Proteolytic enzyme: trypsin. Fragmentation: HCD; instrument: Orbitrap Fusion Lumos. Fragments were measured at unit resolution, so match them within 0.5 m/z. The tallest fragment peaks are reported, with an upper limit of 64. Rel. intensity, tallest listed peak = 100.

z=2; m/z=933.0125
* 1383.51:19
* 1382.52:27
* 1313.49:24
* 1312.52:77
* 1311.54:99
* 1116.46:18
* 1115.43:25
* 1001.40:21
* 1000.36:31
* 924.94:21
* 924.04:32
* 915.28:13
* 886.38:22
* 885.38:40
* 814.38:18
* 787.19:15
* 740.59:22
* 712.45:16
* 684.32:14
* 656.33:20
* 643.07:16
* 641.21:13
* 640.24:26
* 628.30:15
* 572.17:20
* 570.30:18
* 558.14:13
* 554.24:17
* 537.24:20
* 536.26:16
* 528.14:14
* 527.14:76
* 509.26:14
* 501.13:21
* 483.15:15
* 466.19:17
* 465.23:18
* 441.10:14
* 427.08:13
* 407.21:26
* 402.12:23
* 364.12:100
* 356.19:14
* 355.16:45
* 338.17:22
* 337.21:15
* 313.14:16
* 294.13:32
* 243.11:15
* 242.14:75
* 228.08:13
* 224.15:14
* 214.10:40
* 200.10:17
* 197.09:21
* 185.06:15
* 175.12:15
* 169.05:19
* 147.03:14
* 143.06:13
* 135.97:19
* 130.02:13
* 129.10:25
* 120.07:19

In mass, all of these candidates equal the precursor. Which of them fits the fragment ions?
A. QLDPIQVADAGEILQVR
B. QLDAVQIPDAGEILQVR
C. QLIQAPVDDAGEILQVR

C; QLIQAPVDDAGEILQVR.

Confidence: 99%
Assigned peaks:
| m/z | ion |
|---|---|
| 175.12 | y_1 |
| 214.10 | a_2 |
| 242.14 | b_2 |
| 338.17 | b_3-NH3 |
| 355.16 | b_3 |
| 356.19 | b_3 M+1 |
| 402.12 | y_3 |
| 465.23 | b_4-H2O |
| 483.15 | b_4 |
| 536.26 | b_5-H2O |
| 537.24 | b_5-NH3 |
| 554.24 | b_5 |
| 558.14 | y_10^2 |
| 628.30 | y_5 |
| 656.33 | y_12^2 |
| 814.38 | y_7 |
| 885.38 | y_8 |
| 886.38 | y_8 M+1 |
| 924.04 | precursor-H2O^2 |
| 1000.36 | y_9 |
| 1001.40 | y_9 M+1 |
| 1115.43 | y_10 |
| 1116.46 | y_10 M+1 |
| 1311.54 | y_12 |
| 1312.52 | y_12 M+1 |
| 1382.52 | y_13 |
| 1383.51 | y_13 M+1 |